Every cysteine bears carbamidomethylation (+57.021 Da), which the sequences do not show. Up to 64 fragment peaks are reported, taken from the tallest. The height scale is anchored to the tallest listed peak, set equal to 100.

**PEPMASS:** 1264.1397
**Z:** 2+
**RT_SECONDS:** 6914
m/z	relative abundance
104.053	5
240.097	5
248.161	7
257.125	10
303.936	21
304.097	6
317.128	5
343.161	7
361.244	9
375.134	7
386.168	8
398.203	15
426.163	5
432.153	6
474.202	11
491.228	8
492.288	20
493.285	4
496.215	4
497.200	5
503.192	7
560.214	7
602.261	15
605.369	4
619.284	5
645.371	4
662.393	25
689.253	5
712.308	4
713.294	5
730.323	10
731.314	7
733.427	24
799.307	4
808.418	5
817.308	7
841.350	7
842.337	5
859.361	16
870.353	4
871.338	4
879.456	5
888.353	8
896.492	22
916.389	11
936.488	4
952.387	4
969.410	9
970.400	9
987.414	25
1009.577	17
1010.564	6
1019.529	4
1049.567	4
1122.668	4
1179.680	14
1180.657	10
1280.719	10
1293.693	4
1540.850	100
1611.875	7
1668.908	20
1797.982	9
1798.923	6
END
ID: AVDGMQQEGAPYTGILYAGIMLTK - 99%
Modified residues: none
Chemical formula: C112H179N27O35S2
Monoisotopic mass: 2526.2498 Da
Share of listed intensity explained: 71%
Bonds covered: 18 of 23
Order not shown by the fragments: A1-G4, P11-Y12, T23-K24
Fragment matches: y2 248.161 | y3 361.244 | y4 492.288 | y5 605.369 | y6 662.393 | y7 733.427 | y8 896.492 | y9 1009.577 | y10 1122.668 | y11 1179.680 | y12 1280.719 | y14 1540.850 | y15 1611.875 | y16 1668.908 | b4 343.161 | b5 474.202 | b6 602.261 | b7 730.323 | b8 859.361 | b9 916.389 | b10 987.414 | y6-NH3 645.371 | y8-NH3 879.456 | b7-H2O 712.308 | b7-NH3 713.294 | b8-H2O 841.350 | b8-NH3 842.337 | b10-H2O 969.410 | b10-NH3 970.400 | int QQ 257.125 | int DGM 304.097 | int GMQ 317.128 | int QQE 386.168 | int DGMQ 432.153 | immonium M 104.053

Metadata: The material is from Mus musculus. Experimental condition: genotype: wild type; health: healthy. Proteolytic enzyme: trypsin. Acquisition details: instrument Q Exactive HF-X, fragmentation HCD.